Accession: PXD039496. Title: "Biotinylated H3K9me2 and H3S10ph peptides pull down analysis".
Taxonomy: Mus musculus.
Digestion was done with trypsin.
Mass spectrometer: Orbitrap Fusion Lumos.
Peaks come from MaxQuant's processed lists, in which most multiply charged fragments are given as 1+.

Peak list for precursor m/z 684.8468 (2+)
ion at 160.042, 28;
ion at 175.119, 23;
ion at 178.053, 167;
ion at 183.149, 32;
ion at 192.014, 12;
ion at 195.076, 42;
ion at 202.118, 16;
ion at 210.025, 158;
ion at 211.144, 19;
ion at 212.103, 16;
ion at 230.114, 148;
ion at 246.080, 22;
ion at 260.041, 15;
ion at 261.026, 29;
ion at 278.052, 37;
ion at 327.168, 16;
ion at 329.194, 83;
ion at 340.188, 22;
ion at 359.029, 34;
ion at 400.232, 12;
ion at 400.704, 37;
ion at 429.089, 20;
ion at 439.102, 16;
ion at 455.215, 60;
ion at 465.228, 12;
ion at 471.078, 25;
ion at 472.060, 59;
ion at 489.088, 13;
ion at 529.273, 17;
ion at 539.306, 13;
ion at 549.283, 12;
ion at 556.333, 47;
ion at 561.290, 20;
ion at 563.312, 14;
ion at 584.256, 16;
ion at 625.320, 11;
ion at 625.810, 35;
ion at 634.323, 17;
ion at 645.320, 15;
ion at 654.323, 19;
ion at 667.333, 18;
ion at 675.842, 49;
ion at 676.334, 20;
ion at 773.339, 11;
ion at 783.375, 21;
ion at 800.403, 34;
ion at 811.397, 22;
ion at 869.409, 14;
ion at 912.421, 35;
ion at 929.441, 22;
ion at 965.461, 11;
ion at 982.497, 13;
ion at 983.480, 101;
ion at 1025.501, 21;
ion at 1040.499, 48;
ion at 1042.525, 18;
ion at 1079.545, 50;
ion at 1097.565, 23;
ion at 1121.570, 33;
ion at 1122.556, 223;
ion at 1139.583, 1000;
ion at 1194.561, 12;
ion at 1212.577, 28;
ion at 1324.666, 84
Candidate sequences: {"TQPLEDEARPGR": "high"}
Elemental formula: C56H93N19O21
Theoretical neutral mass: 1367.6793 Da
Mass error: -0.2 ppm
Backbone bonds with an ion: 8 of 11
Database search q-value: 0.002
Source protein: Scm polycomb group protein like 2 (Scml2, B1AVB3)
Location: 336-347
Measured neutral mass: 1367.679 Da
Peptide ends: one end was not made by the enzyme
Order not shown by the fragments: D6-E7, A8-R9, P10-G11
Assignments: 175.12 = y1, 329.19 = y3, 556.33 = y5, 800.40 = y7, 400.70 = y7^2, 929.44 = y8, 465.23 = y8^2, 1042.53 = y9, 1139.58 = y10, 634.32 = y11^2, 230.11 = b2, 327.17 = b3, 1040.50 = b9, 1194.56 = b11, 539.31 = y5-17, 783.38 = y7-17, 912.42 = y8-17, 1025.50 = y9-17, 1121.57 = y10-18, 1122.56 = y10-17, 561.29 = y10-18^2, 625.32 = y11-18^2, 625.81 = y11-17^2, 212.10 = b2-18, 202.12 = a2, 675.84 = precursor-18^2, 676.33 = precursor-17^2, 183.15 = PL-28 internal, 211.14 = PL internal, 340.19 = PLE internal, 455.22 = PLED internal, 584.26 = PLEDE internal